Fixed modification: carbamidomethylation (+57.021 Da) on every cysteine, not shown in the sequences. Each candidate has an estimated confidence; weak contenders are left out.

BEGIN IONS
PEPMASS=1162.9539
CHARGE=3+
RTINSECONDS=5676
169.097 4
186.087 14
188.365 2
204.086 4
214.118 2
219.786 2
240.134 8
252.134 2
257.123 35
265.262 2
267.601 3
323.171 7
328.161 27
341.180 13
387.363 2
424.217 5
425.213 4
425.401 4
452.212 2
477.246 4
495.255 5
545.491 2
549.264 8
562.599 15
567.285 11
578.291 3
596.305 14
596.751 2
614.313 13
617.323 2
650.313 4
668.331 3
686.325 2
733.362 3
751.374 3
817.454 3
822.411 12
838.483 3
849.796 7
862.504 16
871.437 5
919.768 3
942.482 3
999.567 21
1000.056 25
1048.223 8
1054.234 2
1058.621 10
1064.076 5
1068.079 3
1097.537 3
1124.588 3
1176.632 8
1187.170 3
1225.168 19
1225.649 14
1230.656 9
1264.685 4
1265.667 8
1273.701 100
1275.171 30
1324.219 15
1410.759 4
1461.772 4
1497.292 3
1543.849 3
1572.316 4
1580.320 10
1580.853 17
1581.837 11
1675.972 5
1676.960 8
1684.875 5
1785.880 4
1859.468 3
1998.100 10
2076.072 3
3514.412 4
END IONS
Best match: (+43.01)-AAAAPAATTATPPPEGAPPQPGVHNLPVPTLFGTVK (prob. 0.90)
Elemental formula: C158H248N42O47; Monoisotopic mass: 3485.8307 Da; Intensity explained: 57%; Source protein: Zinc finger CCCH domain-containing protein 4 (ZC3H4, Q9UPT8); Location: 1225-1260; Species: Homo sapiens; Neutral mass: 3485.840 Da; Stretches of unproven order: A1-A2, T9-A10, P14-A17, P18-Q20, P21-L26, P27-V28, P29-K36
Assignments: 169.097 -> AP internal, 186.087 -> b2, 214.118 -> AAA internal, 240.134 -> AAP internal, 257.123 -> b3, 323.171 -> PPQ internal, 328.161 -> b4, 341.180 -> PAAT internal, 425.213 -> b5, 452.212 -> PPEGA internal, 477.246 -> PPQPG internal, 549.264 -> PPPEGA internal, 567.285 -> b7, 650.313 -> b8-H2O, 668.331 -> b8, 751.374 -> b9-H2O, 822.411 -> b10-H2O, 838.483 -> y16^2, 862.504 -> y8, 999.567 -> y19^2, 1058.621 -> y10, 1176.632 -> y23^2, 1225.168 -> y24^2, 1264.685 -> y25-H2O^2, 1273.701 -> y25^2, 1324.219 -> y26^2, 1580.320 -> y32^2, 1675.972 -> y16, 1998.100 -> y19

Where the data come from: The biological source of the sample is Homo sapiens. Conditions of this sample: strain: NB4; material: cells; medium: RPMI-1640; method: label-free nanoLC-MS/MS, Q Exactive, Top10 HCD. For digestion, trypsin was used. The data were collected using HCD fragmentation.